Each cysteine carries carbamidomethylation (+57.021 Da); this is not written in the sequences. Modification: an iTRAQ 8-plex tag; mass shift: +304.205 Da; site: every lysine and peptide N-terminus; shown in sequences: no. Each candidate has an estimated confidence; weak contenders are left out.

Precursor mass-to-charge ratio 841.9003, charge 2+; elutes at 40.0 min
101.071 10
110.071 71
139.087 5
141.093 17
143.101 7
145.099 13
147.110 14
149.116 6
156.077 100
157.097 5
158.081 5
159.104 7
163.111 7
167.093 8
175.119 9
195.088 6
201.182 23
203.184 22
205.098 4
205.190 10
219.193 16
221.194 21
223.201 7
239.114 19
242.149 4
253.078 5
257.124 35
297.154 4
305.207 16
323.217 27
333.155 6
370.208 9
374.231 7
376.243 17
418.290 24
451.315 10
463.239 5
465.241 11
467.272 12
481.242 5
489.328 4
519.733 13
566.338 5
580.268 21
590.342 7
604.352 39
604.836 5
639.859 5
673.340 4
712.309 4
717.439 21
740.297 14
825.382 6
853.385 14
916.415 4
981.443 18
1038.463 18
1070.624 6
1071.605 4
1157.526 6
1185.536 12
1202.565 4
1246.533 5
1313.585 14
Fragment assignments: {"y1": 156.077, "y2": 257.124, "y3": 370.208, "b1": 465.241, "b2": 580.268, "b3": 740.297, "b4": 853.385, "b5": 981.443, "b6": 1038.463, "b7": 1185.536, "b8": 1313.585, "y2-H2O": 239.114, "y4-NH3": 481.242, "a3": 712.309, "GF internal": 205.098, "LQ internal": 242.149, "QGF internal": 333.155, "immonium Q": 101.071, "immonium H": 110.071}
Top candidate: CDCLQGFQLTH (firm, 99%)
Modifications: only the fixed ones; Monoisotopic mass: 1681.7859 Da; Error: +0.1 ppm; Matched intensity: 45%; Bond coverage: 10 of 10; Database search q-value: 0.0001; Peptide ends: one end was not made by the enzyme; Order not shown by the fragments: none

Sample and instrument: Sample from Penaeus vannamei. Experimental condition: material: hepatopancreas; treatment: white spot syndrome virus infection; time: 12 h post infection. enzyme=trypsin. Analysis was carried out on Q Exactive HF.